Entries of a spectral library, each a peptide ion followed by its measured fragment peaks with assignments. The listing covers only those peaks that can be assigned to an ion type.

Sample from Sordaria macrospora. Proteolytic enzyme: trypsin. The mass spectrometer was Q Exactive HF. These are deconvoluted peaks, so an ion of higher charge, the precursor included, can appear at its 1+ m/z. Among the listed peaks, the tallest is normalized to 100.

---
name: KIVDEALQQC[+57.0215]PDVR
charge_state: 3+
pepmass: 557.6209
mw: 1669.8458
MZ: [274.187,486.267,656.362,646.298,774.355,769.447,175.120,885.388,902.411,585.327]
rel: [100,59,58,49,48,26,20,15,13,13]
annotation: ["y2","y4","b6","y5","y6","b7","y1","y7-NH3","y7","b5"]
Probability: 99%

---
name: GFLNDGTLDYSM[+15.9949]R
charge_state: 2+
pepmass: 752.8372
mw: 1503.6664
MZ: [177.102,205.097,958.432,894.430,1123.501,1187.500,120.081,687.278,1009.463,1073.460,800.359,572.247,623.279,736.365,508.255,228.134,175.119,409.186,136.076,318.182,901.406,215.139,343.160,230.078,187.144,1170.468]
rel: [100,96,93,92,89,79,79,67,63,63,57,53,47,44,40,31,30,28,26,25,24,22,20,19,18,15]
annotation: ["a2","b2","y8","y8-CH4SO","y10-CH4SO","y10","immonium F","y5","y9-CH4SO","y9","y6","y4","y5-CH4SO","y6-CH4SO","y4-CH4SO","int. LN","y1","y3","immonium Y","b3","y7","int. TL","int. LND","int. ND","int. TL-CO","y10-NH3"]
Probability: 99%